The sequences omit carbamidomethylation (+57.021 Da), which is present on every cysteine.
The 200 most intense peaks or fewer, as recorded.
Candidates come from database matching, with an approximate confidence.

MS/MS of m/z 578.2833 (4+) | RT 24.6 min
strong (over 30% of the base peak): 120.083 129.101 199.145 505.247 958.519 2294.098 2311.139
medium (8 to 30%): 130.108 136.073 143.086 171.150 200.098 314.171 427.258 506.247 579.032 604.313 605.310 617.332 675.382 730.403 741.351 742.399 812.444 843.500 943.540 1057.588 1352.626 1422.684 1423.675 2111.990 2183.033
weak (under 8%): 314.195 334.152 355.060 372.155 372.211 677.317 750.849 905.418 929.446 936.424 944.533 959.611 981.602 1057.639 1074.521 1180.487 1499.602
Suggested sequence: KAAGLFSHFDYNAFHVPTCK [probable]
Mods: only the fixed ones; Molecular formula: C107H152N28O28S; Monoisotopic mass: 2309.1052 Da; Bonds covered: 5 of 19; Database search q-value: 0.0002; Observed mass: 2309.104 Da; Order taken from the database: K1-S7, F9-A13, F14-H15, P17-K20
Peak labels:
  505.247 y4
  604.313 y5
  675.382 b7
  812.444 b8
  1422.684 b13
  129.101 y1-H2O
  120.083 imm. F
  136.073 imm. Y
  506.247 y4 isotope

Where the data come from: The sample: organism: Schwanniomyces etchellsii; strain: CECT 11406; material: yeast cells. The sample was digested using trypsin. Measured on TripleTOF 6600+.